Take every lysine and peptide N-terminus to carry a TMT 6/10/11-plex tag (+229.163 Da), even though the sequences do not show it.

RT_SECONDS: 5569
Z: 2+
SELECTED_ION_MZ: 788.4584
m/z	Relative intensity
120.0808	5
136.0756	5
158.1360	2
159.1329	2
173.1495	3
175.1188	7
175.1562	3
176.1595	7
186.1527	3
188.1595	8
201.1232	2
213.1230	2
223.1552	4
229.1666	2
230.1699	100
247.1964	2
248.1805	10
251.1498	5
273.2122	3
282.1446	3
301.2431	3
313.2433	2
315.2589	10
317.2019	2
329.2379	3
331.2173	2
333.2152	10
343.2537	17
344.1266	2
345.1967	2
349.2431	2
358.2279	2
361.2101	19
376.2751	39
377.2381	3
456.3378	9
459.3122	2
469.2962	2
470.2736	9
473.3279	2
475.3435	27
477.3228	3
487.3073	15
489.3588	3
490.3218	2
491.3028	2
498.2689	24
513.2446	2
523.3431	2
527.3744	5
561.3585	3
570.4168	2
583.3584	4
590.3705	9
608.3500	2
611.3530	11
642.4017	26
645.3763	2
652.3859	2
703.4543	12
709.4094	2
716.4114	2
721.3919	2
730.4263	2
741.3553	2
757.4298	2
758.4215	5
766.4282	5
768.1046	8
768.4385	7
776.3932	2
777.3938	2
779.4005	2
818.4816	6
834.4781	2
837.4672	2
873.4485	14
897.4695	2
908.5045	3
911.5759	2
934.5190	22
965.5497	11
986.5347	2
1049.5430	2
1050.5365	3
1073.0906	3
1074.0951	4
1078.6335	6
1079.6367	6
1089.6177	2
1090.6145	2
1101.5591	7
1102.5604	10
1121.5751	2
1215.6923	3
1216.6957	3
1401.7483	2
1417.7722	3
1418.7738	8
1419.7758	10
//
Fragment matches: 120.0808: imm F, 230.1699: cleaved tag, 333.2152: a1, 361.2101: b1, 376.2751: y1, 470.2736: a2, 475.3435: y2, 498.2689: b2, 513.2446: internal HLFD, 583.3584: a3, 590.3705: y3, 608.3500: y8^2+, 611.3530: b3, 703.4543: y4, 730.4263: a4, 758.4215: b4, 818.4816: y5, 873.4485: b5, 965.5497: y6, 986.5347: b6, 1078.6335: y7, 1079.6367: y7 isotope, 1101.5591: b7, 1215.6923: y8, 1216.6957: y8 isotope
Candidate peptides:
1. MHLFDIDVK 90%
PTMs: only the fixed ones | Error: +8.0 ppm | Cleavages seen: 8 of 8 | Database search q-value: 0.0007 | Protein's organism: Drosophila melanogaster

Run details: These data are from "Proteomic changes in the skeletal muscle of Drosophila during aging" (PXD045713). This one is from Drosophila melanogaster. Experimental condition: run type: fraction series; strain: w1118; material: thorax (skeletal muscle), male; mixed conditions: age 1 week and 8 weeks; fraction: 7. Protein digestion was performed with trypsin. Spectra from Orbitrap Fusion, fragmentation method HCD.